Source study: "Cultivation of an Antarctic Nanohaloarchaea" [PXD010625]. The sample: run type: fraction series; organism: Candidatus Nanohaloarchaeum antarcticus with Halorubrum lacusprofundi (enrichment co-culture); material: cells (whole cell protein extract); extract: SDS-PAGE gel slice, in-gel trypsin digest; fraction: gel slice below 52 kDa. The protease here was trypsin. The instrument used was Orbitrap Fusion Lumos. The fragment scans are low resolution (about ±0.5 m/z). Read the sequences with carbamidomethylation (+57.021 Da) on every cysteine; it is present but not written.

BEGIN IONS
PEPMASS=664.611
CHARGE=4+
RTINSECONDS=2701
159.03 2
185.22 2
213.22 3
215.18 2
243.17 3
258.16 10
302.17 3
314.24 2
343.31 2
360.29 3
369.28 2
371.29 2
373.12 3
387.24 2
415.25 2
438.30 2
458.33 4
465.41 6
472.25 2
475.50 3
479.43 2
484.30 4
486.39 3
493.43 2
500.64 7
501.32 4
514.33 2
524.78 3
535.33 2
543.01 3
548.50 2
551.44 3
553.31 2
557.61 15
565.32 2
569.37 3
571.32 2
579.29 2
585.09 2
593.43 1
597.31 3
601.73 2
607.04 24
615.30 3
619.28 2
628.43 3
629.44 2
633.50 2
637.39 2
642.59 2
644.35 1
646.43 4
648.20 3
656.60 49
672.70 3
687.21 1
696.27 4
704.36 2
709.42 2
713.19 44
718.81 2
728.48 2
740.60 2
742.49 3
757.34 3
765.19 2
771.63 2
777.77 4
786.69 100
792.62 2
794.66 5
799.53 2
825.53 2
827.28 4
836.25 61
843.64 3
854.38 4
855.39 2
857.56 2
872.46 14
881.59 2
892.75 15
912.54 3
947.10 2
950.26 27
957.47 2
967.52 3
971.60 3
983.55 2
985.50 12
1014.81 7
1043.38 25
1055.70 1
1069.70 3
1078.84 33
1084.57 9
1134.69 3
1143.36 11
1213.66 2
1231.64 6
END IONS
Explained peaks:
159.03 → b2
258.16 → b3
371.29 → b4
557.61 → y10^2 or y15^3
571.32 → b6
607.04 → y11^2
628.43 → b7
629.44 → b7+i
656.60 → y12^2
713.19 → y13^2
757.34 → b8
786.69 → y14^2
836.25 → y15^2
872.46 → y7 or b9
892.75 → y16^2 or b18^2
950.26 → y17^2
967.52 → b10-H2O
985.50 → b10
1043.38 → y19^2
1078.84 → y20^2
1084.57 → b11
1143.36 → y21^2
1213.66 → b12-H2O
1231.64 → b12
Leading candidate: TGVIEAGEDIVFIVVLAGHRGEAFR
Estimated probability: 0.98
Other possibilities: none
Modifications: none
Chemical formula: C120H191N33O35
Calculated monoisotopic mass: 2654.4180 Da
Share of listed intensity explained: 71%
Bonds covered: 12 of 24
Observed mass: 2654.415 Da